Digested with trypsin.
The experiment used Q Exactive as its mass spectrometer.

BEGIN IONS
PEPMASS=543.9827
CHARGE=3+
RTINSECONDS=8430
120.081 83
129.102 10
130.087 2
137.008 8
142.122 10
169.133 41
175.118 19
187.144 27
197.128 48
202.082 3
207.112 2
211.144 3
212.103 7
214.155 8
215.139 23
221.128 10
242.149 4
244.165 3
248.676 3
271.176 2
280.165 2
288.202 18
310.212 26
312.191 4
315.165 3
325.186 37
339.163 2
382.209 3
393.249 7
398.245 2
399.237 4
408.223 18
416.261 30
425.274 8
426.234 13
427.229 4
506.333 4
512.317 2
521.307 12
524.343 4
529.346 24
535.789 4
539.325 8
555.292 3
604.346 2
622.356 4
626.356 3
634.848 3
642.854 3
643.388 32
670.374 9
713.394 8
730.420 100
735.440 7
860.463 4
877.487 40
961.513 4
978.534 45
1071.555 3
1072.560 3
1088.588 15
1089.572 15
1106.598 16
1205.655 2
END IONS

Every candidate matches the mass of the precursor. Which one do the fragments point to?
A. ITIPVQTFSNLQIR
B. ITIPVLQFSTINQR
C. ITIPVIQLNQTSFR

Select A (ITIPVQTFSNLQIR). Number of matched b and y ions: 13 for A, 6 for B and 6 for C.

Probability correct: 99%
Interpreted peaks:
ion	m/z
Imm-F	120.081
y1	175.118
a2	187.144
b2-H2O	197.128
int. SN	202.082
int. IP	211.144
int. LQ-CO	214.155
b2	215.139
int. LQ	242.149
y2-NH3	271.176
y2	288.202
b3-H2O	310.212
int. TIP	312.191
int. SNL	315.165
int. PVQ	325.186
y3-NH3	399.237
y3	416.261
b4	425.274
int. PVQT	426.234
b5-H2O	506.333
y4-NH3	512.317
b5	524.343
y4	529.346
y5-NH3	626.356
y11-H2O++	642.854
y5	643.388
y6-NH3	713.394
y6	730.420
b7-H2O	735.440
y7-NH3	860.463
y7	877.487
y8-NH3	961.513
y8	978.534
y9-H2O	1088.588
y9-NH3	1089.572
y9	1106.598
y10	1205.655